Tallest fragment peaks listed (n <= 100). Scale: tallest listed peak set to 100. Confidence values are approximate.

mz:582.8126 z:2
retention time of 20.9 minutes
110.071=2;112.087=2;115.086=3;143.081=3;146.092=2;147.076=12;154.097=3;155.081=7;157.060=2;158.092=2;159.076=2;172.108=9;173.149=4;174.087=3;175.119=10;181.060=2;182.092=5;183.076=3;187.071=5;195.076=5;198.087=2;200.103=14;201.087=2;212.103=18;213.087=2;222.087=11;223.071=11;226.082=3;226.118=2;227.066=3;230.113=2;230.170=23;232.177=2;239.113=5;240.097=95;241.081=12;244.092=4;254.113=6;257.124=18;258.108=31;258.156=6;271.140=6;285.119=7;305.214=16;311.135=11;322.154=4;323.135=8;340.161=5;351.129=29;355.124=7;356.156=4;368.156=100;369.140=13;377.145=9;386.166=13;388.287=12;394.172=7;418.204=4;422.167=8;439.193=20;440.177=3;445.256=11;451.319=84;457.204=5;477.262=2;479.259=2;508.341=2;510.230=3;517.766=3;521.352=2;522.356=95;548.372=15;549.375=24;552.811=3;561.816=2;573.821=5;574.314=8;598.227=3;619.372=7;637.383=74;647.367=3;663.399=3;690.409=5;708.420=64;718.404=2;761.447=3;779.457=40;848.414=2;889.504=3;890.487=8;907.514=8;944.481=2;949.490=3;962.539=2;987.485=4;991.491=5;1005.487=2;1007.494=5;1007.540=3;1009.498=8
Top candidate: EQQAADAK(tmtpro)
Probability correct: 0.99
Not ruled out: none
Molecular formula: C42[13C]7H82N12[15N]2O18
Intensity explained: 66%
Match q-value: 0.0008
Species: Mus musculus
Observed mass: 1163.611 Da
Labelled peaks:
y1+: 451.319
y2+: 522.356
y3+: 637.383
y4+: 708.420
y5+: 779.457
y6+: 907.514
b2+: 258.108
b3+: 386.166
b4+: 457.204
y3-H2O+: 619.372
y4-H2O+: 690.409
y5-H2O+: 761.447
y6-H2O+: 889.504
y6-NH3+: 890.487
y6-H2O++: 445.256
b2-H2O+: 240.097
b2-NH3+: 241.081
b3-H2O+: 368.156
b3-NH3+: 369.140
b4-H2O+: 439.193
b4-NH3+: 440.177
b5-H2O+: 510.230
a2+: 230.113
internal AA-CO: 115.086
internal AA: 143.081
internal AD-CO: 159.076
internal QA-CO: 172.108
internal AD: 187.071
internal QA: 200.103
internal QQ: 257.124
internal QAA: 271.140
tag ion: 305.214

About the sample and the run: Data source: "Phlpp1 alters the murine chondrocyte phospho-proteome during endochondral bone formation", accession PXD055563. Species sampled: Mus musculus. Recorded for this sample: material: chondrocytes; extract: total protein (unenriched); fraction: 04. The digestion used trypsin. The spectra were recorded on Orbitrap Fusion Lumos.